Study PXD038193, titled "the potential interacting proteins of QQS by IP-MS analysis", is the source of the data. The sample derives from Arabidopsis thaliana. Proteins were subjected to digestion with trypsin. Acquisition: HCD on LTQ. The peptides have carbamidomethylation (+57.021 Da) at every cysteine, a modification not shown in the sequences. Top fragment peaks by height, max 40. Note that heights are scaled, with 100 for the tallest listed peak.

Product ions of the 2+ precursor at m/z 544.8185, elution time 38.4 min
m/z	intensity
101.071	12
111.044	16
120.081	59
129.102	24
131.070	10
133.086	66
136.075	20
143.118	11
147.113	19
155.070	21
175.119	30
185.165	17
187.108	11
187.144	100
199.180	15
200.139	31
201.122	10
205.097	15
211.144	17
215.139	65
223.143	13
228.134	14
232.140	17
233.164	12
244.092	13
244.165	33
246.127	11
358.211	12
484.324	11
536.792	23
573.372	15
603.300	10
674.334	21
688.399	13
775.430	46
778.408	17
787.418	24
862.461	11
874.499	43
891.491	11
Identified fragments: 175.119 = y1, 573.372 = y5, 688.399 = y6, 775.430 = y7, 874.499 = y8, 215.139 = b2, 358.211 = y3-NH3, 187.144 = a2
Assignment: TLVSDVVSIR, probability 60%; alternatively TLVSDKINAK, probability 40%
Different peptides fit this precursor.
Measured neutral mass: 1087.622 Da